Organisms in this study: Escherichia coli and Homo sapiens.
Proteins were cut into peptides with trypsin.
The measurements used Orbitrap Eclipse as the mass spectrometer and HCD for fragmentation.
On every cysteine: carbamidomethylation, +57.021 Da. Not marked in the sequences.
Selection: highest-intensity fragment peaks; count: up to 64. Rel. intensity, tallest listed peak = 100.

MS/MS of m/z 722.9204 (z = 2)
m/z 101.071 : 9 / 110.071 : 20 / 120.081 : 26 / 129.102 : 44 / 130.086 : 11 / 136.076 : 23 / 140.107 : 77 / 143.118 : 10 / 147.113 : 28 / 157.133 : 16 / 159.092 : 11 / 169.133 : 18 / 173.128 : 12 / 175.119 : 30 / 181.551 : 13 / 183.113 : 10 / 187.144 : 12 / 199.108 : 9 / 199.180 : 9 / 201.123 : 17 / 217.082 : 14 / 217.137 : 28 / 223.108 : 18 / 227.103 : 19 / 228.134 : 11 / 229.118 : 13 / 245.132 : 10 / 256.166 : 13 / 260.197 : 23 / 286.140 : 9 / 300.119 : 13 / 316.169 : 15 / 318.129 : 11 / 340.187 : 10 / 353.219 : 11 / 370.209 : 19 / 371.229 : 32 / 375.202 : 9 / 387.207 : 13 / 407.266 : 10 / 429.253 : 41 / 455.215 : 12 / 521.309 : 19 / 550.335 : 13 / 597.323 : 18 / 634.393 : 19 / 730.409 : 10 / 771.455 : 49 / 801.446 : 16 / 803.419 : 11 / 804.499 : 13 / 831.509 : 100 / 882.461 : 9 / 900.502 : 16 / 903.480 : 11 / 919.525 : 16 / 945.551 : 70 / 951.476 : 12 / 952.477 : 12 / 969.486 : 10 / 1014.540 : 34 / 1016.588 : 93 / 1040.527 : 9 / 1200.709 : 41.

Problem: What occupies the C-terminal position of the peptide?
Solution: Arginine (R).

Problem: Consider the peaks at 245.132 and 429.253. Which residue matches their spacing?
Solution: Taking the difference yields 184.121, in agreement with lysine (K) with propionylation, residue mass 184.121.

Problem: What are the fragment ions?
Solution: {"175.12": "y1", "550.34": "y4", "831.51": "y7", "945.55": "y8", "1016.59": "y9", "1200.71": "y10", "245.13": "b2", "429.25": "b3", "217.14": "a2", "370.21": "K[Propionyl]AN internal", "387.21": "MK[Propionyl]A internal", "136.08": "Y immonium"}

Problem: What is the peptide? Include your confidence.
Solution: {"IMK[Propionyl]ANPALYVLR": 0.90}